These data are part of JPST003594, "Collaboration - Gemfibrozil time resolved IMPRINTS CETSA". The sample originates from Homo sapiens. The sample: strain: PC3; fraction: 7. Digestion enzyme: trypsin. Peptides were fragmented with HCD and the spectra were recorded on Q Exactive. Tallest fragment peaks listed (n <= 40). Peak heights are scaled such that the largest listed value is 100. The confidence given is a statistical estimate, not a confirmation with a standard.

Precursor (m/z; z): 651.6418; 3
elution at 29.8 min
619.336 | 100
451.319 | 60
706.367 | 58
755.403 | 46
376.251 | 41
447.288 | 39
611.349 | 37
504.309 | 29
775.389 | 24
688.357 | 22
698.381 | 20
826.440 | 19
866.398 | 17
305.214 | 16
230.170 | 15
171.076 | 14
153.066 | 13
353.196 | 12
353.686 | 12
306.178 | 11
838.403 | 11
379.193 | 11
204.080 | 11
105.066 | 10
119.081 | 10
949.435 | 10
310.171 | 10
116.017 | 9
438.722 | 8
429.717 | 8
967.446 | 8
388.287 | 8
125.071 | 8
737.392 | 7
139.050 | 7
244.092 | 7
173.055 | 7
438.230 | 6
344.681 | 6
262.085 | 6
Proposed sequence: [+304.2071]-AAGDSC[+57.0215]TC[+57.0215]AGSC[+57.0215]K[+304.2071], high
Molecular formula: C64[13C]14H131N19[15N]4O28S3; Calculated monoisotopic mass: 1951.9047 Da; Mass error: -0.6 ppm; Explained intensity: 74%; Bonds covered: 12 of 12; Source protein: Metallothionein-2 (MT2A, P02795); Taxon: Homo sapiens; Peptide ends: one end was not made by the enzyme; Residues whose order the peaks leave open: none
Ion assignments: y1 (451.319), y2 (611.349), y2++ (306.178), y3 (698.381), y4 (755.403), y5 (826.440), b1 (376.251), b2 (447.288), b3 (504.309), b4 (619.336), b5 (706.367), b6 (866.398), b7 (967.446), y4-H2O (737.392), b5-H2O (688.357), b7-H2O (949.435), a6 (838.403), int(GD) (173.055), int(AGD) (244.092), int(C[+57.0215]T) (262.085), cleaved tag (305.214)